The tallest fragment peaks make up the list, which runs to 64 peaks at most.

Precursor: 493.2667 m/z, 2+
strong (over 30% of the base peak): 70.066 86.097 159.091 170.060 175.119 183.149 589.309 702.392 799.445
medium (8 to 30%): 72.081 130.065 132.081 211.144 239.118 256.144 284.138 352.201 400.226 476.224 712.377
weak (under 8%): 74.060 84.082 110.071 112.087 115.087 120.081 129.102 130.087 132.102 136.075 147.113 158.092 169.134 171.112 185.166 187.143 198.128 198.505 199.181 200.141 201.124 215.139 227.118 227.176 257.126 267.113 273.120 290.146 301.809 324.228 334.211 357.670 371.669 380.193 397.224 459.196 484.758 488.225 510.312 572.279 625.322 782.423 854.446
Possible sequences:
1) WPIIWDR | 0.99
PTMs: none; Molecular formula: C49H68N12O10; Monoisotopic mass: 984.5181 Da; Mass error: +0.7 ppm; Intensity explained: 67%; Bonds covered: 6 of 6; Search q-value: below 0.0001; From protein: SWR1-complex protein 4 (SMACR_06178, A0A8S8ZZ19); Position in protein: 175-181; Order not fixed by the main ion series: none
Annotation: P immonium 70.066; L/I immonium 86.097; R-NH3 immonium 112.087; y1-NH3 158.092; W immonium 159.091; y1 175.119; int(PI-CO) 183.149; int(II-CO) 199.181; int(PI) 211.144; int(II) 227.176; a2 256.144; y2-NH3 273.120; b2 284.138; y2 290.146; int(PII) 324.228; b3 397.224; y6++ 400.226; y3-NH3 459.196; y3 476.224; b4 510.312; y4-NH3 572.279; y4 589.309; y5 702.392; y6-NH3 782.423; y6 799.445

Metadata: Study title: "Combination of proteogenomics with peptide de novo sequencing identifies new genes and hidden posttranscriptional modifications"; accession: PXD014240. Sample from Sordaria macrospora. Experimental condition: strain: R19027 (wild type); genotype: wild type; genome: PRJNA391581; material: mycelium; time: 7 days; medium: BMM liquid medium; method: trypsin digestion, pH 8. Proteolytic enzyme: trypsin.